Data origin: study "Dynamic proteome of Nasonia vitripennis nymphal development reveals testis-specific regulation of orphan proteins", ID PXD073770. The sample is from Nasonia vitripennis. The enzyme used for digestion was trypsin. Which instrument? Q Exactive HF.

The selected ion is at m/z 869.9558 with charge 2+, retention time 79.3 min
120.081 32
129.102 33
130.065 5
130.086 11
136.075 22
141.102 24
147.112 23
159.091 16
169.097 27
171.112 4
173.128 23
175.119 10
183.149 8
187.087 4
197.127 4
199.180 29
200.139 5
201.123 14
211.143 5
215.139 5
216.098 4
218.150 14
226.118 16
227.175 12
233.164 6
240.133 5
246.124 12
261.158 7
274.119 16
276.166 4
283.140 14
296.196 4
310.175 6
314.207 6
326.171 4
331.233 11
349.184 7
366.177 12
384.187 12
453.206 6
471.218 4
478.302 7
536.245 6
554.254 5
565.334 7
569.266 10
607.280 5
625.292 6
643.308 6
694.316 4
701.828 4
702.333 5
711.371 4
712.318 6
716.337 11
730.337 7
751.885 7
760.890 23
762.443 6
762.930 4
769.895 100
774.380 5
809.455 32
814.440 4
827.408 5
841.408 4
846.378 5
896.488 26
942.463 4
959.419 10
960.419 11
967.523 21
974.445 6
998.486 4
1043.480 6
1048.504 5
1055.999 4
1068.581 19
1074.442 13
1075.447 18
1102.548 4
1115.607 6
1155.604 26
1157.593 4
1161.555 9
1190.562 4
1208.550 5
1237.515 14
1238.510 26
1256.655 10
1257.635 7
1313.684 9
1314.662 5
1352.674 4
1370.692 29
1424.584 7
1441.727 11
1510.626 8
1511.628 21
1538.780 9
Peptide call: SIPAGGTSTASPFSFLAK [99%]
Mods: none
Monoisotopic mass: 1737.8938 Da
Error: +1.9 ppm
Bonds covered: 15 of 17
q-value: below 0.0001
Organism: Nasonia vitripennis
Neutral mass: 1737.897 Da
Order taken from the database: S1-I2, P12-F13
Identified fragments: y1 +K 147.11, y2 +A 218.15, y3 +L 331.23, y4 +F 478.30, y5 +S 565.33, y7 +PF 809.46, y8 +S 896.49, y9 +A 967.52, y10 +T 1068.58, y11 +S 1155.60, y12 +T 1256.66, y13 +G 1313.68, y14 +G 1370.69, y15 +A 1441.73, y16 +P 1538.78, y16++ 769.90, b2 +SI 201.12, y1-H2O 129.10, y1-NH3 130.09, y2-H2O 200.14, y3-NH3 314.21, y14-H2O 1352.67, y16-H2O++ 760.89, a2 173.13, int PA-CO 141.10, int PA 169.10, int IP-CO 183.15, int IP 211.14, int GGT 216.10, int PAG 226.12, int FL-CO 233.16, int FL 261.16, int PAGG 283.14, int PAGGT 384.19, int PAGGTS 471.22, F immonium 120.08
Probably co-isolated: LISWYDNEFGYSSR (2+, m/z 868.90): y1 175.12, b2 227.18, y3 349.18, y5 569.27, y6 716.34, y8 959.42, y9 1074.44, y10 1237.52, y12 1510.63